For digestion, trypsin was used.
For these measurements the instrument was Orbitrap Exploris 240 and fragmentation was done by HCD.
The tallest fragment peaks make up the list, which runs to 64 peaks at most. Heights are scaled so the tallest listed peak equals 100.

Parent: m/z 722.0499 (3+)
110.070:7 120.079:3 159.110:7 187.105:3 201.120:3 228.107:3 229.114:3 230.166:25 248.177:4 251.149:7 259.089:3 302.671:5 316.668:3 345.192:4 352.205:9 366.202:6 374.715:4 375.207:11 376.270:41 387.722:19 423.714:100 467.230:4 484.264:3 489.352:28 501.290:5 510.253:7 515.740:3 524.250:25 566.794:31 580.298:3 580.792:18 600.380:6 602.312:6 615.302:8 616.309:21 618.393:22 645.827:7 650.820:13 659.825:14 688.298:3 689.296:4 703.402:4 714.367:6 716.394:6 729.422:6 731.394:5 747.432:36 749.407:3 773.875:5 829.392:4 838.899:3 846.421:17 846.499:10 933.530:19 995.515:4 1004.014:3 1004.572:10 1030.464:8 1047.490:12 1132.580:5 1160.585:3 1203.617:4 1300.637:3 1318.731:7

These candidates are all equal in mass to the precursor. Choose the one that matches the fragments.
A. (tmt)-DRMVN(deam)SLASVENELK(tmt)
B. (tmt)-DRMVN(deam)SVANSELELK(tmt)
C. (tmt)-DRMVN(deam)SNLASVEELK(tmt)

Choice C ((tmt)-DRMVN(deam)SNLASVEELK(tmt)). A count of matched b and y ions gives 14 for A, 14 for B and 24 for C.

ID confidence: almost certain
Ion assignments:
int. SV-CO 159.110
int. SV 187.105
int. VE-CO 201.120
int. VE 229.114
whole tag 230.166
b2++ 251.149
int. EE 259.089
b3++ 316.668
b1 345.192
b4++ 366.202
y1 376.270
b5++ 423.714
b6++ 467.230
b2-NH3 484.264
y2 489.352
b2 501.290
b7-NH3++ 515.740
b7++ 524.250
b8++ 580.792
y3-H2O 600.380
b3-NH3 615.302
b9++ 616.309
y3 618.393
b10-H2O++ 650.820
b10++ 659.825
a4 703.402
b4-NH3 714.367
y4-H2O 729.422
b4 731.394
y4 747.432
b12++ 773.875
b5-NH3 829.392
b5 846.421
y5 846.499
y6 933.530
y7 1004.572
b7-NH3 1030.464
b7 1047.490
a8 1132.580
b8 1160.585
b10-H2O 1300.637
y10 1318.731